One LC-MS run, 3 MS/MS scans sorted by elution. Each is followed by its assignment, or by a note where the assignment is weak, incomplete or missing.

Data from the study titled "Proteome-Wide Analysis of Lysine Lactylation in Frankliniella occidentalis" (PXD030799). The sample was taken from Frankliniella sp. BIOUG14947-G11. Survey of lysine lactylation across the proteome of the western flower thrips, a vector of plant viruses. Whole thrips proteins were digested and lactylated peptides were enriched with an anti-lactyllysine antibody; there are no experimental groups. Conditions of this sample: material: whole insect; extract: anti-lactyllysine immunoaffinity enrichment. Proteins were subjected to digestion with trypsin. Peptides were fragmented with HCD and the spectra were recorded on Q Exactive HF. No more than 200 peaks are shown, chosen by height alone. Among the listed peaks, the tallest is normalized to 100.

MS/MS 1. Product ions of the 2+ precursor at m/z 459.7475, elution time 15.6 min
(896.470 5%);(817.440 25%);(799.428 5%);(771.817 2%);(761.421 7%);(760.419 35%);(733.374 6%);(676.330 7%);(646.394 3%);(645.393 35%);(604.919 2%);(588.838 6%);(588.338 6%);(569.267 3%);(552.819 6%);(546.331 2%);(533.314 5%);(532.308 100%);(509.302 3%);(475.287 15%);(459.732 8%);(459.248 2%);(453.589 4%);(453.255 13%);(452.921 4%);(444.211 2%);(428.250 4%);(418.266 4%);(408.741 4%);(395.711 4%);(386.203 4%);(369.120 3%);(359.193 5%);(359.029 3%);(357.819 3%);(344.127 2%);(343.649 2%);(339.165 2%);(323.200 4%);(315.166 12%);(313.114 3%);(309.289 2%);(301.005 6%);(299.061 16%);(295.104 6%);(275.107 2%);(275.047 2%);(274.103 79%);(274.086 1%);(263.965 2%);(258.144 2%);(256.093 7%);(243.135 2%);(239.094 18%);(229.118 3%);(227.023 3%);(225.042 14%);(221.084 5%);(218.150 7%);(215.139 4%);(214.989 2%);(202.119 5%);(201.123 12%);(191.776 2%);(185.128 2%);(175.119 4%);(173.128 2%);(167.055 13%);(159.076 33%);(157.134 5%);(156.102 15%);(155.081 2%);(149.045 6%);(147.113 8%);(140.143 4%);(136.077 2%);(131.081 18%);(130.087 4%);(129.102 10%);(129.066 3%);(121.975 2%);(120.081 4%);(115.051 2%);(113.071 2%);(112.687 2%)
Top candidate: TGDLGGK(lac)AK
Chance of being right: 0.90
Other contenders: none in contention
Molecular formula: C38H67N11O15
Mass error: -1.5 ppm
Share of listed intensity explained: 63%
Bonds covered: 8 of 8
Precursor neutral mass: 917.480 Da
Matched peaks: 532.308 -> y5, 274.103 -> b3, 645.393 -> y6, 760.419 -> y7, 159.076 -> b2, 817.440 -> y8, 131.081 -> a2, 475.287 -> y4, 201.123 -> y2-NH3, 315.166 -> int GGK(lac), 129.102 -> y1-H2O, 147.113 -> y1, 218.150 -> y2, 256.093 -> b3-H2O, 761.421 -> y7 isotope, 799.428 -> y8-H2O, 533.314 -> y5 isotope, 428.250 -> int LGGK(lac), 130.087 -> y1-NH3, 418.266 -> y3, 323.200 -> y6++, 386.203 -> int GGK(lac)A, 646.394 -> y6 isotope, 229.118 -> int DL, 444.211 -> b5, 275.107 -> b3 isotope, 258.144 -> y5-NH3++, 115.051 -> int GG

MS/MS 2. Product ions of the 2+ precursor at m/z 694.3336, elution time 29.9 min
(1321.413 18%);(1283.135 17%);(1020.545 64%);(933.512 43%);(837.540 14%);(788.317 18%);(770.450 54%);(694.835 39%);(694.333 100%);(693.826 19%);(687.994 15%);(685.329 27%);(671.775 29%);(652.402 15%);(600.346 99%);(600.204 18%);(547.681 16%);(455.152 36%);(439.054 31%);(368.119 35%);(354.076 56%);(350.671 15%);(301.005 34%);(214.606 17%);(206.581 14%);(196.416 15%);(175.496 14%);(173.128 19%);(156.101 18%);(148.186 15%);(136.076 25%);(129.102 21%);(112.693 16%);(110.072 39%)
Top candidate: DDHSYGIPQK(lac)R
Chance of being right: 0.40
Other contenders: something unlisted (confidence 0.60)
Precursor neutral mass: 1386.653 Da
Matched peaks: 694.333 -> parent++, 600.346 -> y4, 1020.545 -> y8, 770.450 -> y6, 933.512 -> y7, 694.835 -> parent++ isotope, 110.072 -> H immonium, 455.152 -> b4, 368.119 -> b3, 685.329 -> parent-H2O++, 136.076 -> Y immonium, 788.317 -> b7, 600.204 -> b5-H2O

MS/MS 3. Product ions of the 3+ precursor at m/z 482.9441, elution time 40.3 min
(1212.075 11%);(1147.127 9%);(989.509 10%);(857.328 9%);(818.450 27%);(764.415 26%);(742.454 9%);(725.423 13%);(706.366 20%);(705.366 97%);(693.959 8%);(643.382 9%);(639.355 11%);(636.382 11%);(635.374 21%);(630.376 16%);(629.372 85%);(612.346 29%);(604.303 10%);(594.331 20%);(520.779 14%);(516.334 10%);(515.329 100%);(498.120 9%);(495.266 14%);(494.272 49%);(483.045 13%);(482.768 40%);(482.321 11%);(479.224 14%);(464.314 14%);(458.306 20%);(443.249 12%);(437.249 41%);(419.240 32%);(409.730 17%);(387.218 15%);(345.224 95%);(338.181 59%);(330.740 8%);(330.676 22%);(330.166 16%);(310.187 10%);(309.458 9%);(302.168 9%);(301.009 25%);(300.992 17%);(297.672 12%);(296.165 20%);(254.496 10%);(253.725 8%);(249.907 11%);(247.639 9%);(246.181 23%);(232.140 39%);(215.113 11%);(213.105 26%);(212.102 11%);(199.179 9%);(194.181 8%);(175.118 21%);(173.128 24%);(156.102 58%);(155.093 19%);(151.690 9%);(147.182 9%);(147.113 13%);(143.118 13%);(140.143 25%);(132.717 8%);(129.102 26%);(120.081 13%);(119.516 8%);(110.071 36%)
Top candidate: HK(lac)VGPNLNGLIGR
Chance of being right: 0.90
Other contenders: none in contention
Molecular formula: C63H107N21O18
Mass error: +0.1 ppm
Share of listed intensity explained: 55%
Bonds covered: 11 of 12
Precursor neutral mass: 1445.810 Da
Matched peaks: 515.329 -> y5, 705.366 -> b6, 345.224 -> y3, 629.372 -> y6, 338.181 -> b2, 494.272 -> b4, 437.249 -> b3, 232.140 -> y2, 110.071 -> H immonium, 419.240 -> b3-H2O, 612.346 -> y6-NH3, 818.450 -> b7, 175.118 -> y1, 296.165 -> b5++, 458.306 -> y4, 706.366 -> b6 isotope, 409.730 -> b7++, 630.376 -> y6 isotope, 725.423 -> y7-NH3, 212.102 -> int PN, 215.113 -> y2-NH3, 516.334 -> y5 isotope, 310.187 -> a2, 989.509 -> b9, 247.639 -> b4++, 742.454 -> y7